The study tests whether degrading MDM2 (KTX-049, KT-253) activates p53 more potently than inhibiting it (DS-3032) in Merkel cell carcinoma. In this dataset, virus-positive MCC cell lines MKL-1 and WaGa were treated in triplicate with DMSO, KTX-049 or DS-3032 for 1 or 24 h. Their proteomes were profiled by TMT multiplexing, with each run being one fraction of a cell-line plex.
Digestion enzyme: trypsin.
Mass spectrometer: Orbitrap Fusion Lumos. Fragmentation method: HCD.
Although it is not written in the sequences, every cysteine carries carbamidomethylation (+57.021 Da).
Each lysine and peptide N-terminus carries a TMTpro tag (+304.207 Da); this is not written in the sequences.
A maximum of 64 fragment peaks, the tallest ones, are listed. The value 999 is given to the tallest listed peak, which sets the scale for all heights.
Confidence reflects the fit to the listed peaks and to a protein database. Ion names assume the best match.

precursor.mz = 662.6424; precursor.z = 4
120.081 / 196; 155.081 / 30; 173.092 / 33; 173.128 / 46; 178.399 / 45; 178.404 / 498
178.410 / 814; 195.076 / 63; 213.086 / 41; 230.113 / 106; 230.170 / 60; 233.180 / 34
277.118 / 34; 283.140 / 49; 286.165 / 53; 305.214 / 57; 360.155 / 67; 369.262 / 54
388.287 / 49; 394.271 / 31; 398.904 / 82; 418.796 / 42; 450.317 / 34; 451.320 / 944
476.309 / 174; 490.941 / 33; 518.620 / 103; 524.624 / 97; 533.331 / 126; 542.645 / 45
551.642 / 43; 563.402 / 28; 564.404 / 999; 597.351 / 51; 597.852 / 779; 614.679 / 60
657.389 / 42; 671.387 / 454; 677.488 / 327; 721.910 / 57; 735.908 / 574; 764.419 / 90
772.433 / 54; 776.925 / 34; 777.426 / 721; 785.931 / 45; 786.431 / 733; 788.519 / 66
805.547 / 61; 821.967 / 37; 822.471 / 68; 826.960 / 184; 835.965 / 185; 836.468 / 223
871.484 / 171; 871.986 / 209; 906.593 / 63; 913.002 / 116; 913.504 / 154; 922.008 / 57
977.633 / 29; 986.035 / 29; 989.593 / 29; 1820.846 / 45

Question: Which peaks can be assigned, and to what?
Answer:
- y1 +K, 451.32
- y2 +L, 564.40
- y3 +L, 677.49
- y4 +Q, 805.55
- y5 +T, 906.59
- y6 +A, 977.63
- b1++ +K, 369.26
- b2++ +V, 418.80
- b3++ +D, 476.31
- b4++ +N, 533.33
- b5++ +E, 597.85
- b6++ +F, 671.39
- b7++ +E, 735.91
- b8++ +T, 786.43
- b9++ +V, 835.97
- b10++ +A, 871.48
- b11++ +T, 922.01
- b12++ +Q, 986.04
- y4-NH3, 788.52
- b8-H2O++, 777.43
- b9-H2O++, 826.96
- b11-H2O++, 913.00
- int AT-H2O, 155.08
- int AT, 173.09
- int TQ, 230.11
- int EF, 277.12
- imm. F, 120.08
- intact tag, 305.21
- b9++ M+1, 836.47
- b10++ M+1, 871.99
- b11-H2O++ M+1, 913.50

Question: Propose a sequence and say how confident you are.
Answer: KVDNEFETVATQLLK
How sure: very high
Lower-ranked matches: none found

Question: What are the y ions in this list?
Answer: y1, y2, y3, y4, y5 and y6.

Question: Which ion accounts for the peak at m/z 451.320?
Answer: m/z 451.320 represents y1, namely the last residue (K), charge 1+.

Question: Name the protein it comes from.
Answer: BRD4-interacting chromatin-remodeling complex-associated protein-like (BICRAL, Q6AI39), residues 751 to 765.